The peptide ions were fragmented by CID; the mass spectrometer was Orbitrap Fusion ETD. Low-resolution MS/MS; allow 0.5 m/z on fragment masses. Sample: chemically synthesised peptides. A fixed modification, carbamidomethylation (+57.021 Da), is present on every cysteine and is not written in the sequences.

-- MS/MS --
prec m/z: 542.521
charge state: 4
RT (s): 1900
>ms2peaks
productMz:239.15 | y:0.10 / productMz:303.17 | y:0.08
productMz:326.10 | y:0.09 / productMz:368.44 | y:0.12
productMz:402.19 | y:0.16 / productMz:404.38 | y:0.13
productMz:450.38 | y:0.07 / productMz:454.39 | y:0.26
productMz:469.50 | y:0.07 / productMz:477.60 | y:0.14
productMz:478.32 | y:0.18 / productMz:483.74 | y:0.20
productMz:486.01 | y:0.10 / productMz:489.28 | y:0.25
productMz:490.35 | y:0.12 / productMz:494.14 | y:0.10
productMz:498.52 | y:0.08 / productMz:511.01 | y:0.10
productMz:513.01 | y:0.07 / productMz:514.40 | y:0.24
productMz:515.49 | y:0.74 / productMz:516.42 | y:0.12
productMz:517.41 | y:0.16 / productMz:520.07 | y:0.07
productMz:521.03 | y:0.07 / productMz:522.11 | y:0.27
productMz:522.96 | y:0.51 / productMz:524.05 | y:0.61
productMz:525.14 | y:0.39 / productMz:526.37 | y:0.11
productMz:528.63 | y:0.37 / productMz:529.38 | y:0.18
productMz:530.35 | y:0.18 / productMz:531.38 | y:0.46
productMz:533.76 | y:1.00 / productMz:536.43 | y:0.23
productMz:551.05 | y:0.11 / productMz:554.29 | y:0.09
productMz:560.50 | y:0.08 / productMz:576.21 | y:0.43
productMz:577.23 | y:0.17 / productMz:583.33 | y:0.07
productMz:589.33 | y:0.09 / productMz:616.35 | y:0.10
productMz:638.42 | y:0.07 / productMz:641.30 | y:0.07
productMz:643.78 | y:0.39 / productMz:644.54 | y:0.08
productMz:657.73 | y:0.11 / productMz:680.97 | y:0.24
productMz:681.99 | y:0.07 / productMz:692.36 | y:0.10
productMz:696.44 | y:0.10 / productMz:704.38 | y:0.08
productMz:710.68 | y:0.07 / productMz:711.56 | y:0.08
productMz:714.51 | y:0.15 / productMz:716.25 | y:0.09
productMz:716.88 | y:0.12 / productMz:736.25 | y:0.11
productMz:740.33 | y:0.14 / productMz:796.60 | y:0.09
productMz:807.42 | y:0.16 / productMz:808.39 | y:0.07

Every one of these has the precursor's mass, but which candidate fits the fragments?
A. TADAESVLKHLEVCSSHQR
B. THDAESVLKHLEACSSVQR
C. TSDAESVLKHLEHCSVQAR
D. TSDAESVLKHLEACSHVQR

B, THDAESVLKHLEACSSVQR. Match counts for b and y ions: 8 for A, 25 for B, 6 for C and 6 for D.

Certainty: 99%
Peak annotations:
303.17: y2
402.19: y3
489.28: y4
576.21: y5
736.25: y6
807.42: y7
404.38: y7²⁺
714.51: y12²⁺
643.78: y17³⁺
239.15: b2
554.29: b5
641.30: b6
740.33: b7
616.35: b11²⁺
680.97: b12²⁺
796.60: b14²⁺
531.38: b14³⁺
326.10: a3
577.23: y5 13C
808.39: y7 13C